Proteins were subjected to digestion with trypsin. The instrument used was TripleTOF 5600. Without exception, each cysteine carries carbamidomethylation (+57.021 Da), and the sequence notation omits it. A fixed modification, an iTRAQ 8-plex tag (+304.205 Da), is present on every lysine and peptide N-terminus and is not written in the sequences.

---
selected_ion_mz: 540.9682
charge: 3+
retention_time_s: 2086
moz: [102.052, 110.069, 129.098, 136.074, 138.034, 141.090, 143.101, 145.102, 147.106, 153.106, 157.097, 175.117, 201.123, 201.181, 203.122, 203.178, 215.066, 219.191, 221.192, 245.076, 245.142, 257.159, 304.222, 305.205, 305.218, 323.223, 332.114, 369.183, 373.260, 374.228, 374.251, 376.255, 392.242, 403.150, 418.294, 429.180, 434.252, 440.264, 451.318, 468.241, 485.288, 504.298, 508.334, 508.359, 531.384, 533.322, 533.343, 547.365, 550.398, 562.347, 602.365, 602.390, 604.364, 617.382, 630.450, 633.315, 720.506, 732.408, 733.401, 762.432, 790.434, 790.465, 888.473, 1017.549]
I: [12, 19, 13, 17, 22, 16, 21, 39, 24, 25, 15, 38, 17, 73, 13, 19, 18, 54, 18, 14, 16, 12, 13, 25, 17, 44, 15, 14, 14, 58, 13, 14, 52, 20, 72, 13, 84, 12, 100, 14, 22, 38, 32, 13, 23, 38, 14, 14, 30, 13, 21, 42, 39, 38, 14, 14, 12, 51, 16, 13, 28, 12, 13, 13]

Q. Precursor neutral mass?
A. (m/z − 1.00728) × 3 = 1619.883 Da.

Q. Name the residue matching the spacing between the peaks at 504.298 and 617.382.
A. For a gap of 113.084, the match is leucine or isoleucine (L/I), with residue mass 113.084.

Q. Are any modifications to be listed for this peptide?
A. No modifications to list.

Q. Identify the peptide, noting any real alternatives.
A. EVAEGVDLMVVR
Probability correct: 0.99
Lower-ranked matches: none in contention

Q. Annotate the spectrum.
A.
175.117 → y1
373.260 → y3
504.298 → y4
617.382 → y5
732.408 → y6
1017.549 → y9
434.252 → b1
533.322 → b2
604.364 → b3
733.401 → b4
790.434 → b5
257.159 → y2-NH3
762.432 → a5

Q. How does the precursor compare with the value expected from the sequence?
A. Expected m/z 540.9693; deviation -2.0 ppm.